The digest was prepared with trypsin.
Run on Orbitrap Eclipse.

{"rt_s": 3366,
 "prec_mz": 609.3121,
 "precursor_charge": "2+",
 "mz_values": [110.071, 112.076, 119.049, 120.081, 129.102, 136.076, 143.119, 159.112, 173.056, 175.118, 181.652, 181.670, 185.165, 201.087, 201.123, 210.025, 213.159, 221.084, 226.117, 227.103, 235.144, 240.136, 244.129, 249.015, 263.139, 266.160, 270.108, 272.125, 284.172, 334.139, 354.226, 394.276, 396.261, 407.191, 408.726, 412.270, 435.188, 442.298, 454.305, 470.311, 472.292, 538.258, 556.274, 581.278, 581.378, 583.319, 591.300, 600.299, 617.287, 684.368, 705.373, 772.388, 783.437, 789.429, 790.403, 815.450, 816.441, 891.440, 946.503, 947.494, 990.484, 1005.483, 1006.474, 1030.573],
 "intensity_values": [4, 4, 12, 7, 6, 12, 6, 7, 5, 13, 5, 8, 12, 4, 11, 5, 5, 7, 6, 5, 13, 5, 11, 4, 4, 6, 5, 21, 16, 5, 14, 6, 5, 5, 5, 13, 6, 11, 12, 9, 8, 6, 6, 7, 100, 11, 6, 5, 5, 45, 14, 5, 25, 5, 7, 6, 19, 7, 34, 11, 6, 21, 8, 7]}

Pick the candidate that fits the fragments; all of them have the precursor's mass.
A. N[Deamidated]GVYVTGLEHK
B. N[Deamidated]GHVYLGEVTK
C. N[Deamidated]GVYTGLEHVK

Answer: A

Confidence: almost certain, 98%
Ion assignments: y2 at 284.172, y5 at 583.319, y6 at 684.368, y7 at 783.437, y8 at 946.503, b2 at 173.056, b3 at 272.125, b4 at 435.188, y1-H2O at 129.102, y2-H2O at 266.160, a3 at 244.129, a4 at 407.191, imm H at 110.071, imm Y at 136.076